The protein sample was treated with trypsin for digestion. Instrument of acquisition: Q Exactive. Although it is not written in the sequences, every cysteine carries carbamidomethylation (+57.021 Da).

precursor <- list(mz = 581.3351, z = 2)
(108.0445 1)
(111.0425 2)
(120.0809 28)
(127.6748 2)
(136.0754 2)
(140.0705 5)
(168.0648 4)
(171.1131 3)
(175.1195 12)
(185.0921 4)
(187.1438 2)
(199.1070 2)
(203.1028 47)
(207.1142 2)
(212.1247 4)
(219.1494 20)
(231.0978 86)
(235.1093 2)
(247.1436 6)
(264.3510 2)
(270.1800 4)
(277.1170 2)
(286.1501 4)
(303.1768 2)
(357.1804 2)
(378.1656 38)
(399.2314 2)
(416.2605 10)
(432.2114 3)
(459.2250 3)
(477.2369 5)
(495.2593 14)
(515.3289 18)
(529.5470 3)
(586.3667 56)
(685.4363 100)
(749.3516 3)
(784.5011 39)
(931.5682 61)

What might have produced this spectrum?
TEFVVAVLQR - 99%

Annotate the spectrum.
685.4363 is y6; 231.0978 is b2; 931.5682 is y8; 586.3667 is y5; 203.1028 is a2; 784.5011 is y7; 378.1656 is b3; 120.0809 is imm(F); 219.1494 is int(FV-CO); 515.3289 is y4; 175.1195 is y1; 416.2605 is y3; 247.1436 is int(FV); 477.2369 is b4; 270.1800 is int(VVA); 286.1501 is y2-NH3; 171.1131 is int(VA); 459.2250 is b4-H2O; 399.2314 is y3-NH3; 277.1170 is int(EF); 303.1768 is y2

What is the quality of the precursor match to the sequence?
Calculated m/z: 581.3350; error: +0.2 ppm.

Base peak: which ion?
The m/z 685.4363 peak is y6, meaning the last 6 residues (VAVLQR), charge 1+.

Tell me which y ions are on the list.
y1, y2, y3, y4, y5, y6, y7 and y8.

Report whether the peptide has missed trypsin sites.
Zero.